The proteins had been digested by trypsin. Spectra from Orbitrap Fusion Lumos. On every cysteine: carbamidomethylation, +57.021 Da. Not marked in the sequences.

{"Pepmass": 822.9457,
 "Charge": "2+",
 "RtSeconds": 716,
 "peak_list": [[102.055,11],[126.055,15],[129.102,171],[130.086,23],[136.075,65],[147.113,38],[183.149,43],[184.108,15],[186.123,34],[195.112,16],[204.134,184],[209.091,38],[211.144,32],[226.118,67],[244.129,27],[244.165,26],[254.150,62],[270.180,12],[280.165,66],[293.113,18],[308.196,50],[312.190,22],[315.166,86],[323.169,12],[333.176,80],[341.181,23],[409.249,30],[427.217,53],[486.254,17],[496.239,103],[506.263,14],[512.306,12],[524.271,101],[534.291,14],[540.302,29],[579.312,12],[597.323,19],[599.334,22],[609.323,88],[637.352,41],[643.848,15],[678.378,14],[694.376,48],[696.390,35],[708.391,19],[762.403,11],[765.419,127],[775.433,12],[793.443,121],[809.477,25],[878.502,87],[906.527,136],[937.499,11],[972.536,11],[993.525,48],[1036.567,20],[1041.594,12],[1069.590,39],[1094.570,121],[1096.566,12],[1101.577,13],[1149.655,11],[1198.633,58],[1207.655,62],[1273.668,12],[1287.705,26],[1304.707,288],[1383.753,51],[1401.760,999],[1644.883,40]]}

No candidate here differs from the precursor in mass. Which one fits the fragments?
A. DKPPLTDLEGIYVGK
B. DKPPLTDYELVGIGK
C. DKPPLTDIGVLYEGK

Candidate C, DKPPLTDIGVLYEGK.

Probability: 0.99
Assigned peaks: imm. E 102.055, y1-18 129.102, y1-17 130.086, imm. Y 136.075, y1 147.113, internal-PL-28 183.149, y2-18 186.123, internal-PP 195.112, y2 204.134, internal-PL 211.144, b2-18 226.118, b2 244.129, internal-IGV 270.180, internal-YE 293.113, internal-PPL 308.196, internal-PLT 312.190, y3-18 315.166, b3-18 323.169, y3 333.176, b3 341.181, internal-PLTD 427.217, y4 496.239, internal-PPLTD 524.271, b5-17 534.291, internal-PLTDI 540.302, internal-PLTDIG 597.323, y5 609.323, internal-PPLTDI 637.352, y12-18^2+ 643.848, y6 708.391, y7 765.419, y8 878.502, b9 937.499, y9 993.525, b10 1036.567, y10 1094.570, b11 1149.655, y11 1207.655, y12 1304.707, y13-18 1383.753, y13 1401.760, p 1644.883